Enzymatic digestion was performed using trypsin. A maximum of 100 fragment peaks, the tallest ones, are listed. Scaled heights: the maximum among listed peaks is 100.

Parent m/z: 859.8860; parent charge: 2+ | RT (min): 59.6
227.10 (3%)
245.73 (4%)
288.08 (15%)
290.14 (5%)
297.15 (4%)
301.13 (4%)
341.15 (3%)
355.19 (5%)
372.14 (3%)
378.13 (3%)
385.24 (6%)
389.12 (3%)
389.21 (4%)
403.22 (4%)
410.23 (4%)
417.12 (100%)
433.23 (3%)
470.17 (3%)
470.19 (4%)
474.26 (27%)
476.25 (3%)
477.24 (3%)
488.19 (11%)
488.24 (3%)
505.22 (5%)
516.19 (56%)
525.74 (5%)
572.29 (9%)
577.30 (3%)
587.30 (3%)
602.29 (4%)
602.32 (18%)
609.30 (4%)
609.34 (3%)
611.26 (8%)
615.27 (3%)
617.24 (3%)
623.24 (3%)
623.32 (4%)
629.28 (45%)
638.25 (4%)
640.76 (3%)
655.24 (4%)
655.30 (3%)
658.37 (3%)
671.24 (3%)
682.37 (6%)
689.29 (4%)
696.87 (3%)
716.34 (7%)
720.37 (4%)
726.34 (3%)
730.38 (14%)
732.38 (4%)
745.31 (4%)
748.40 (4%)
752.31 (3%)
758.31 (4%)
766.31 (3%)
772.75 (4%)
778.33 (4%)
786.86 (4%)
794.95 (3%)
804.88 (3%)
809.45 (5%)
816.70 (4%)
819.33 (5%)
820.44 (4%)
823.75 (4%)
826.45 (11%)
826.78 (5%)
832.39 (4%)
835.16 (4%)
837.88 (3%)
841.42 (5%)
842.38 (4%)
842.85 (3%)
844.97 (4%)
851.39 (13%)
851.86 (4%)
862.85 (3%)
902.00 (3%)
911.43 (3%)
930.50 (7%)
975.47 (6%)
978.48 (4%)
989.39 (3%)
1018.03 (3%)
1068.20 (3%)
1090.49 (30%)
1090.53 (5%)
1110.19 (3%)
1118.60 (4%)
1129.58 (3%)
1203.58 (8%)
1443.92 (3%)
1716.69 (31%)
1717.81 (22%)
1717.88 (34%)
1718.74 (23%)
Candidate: [+57.0215]-DDEVIDNMQQALDR (confidence 0.75)
Marked peaks:
y2: 290.14
y4: 474.26
y5: 602.32
y6: 730.38
y8: 975.47
y8^2: 488.24
y9: 1090.49
y10: 1203.58
y10^2: 602.29
y12^2: 716.34
b2: 288.08
b3: 417.12
b4: 516.19
b5: 629.28
b8: 989.39
b5-H2O: 611.26
a4: 488.19
parent: 1718.74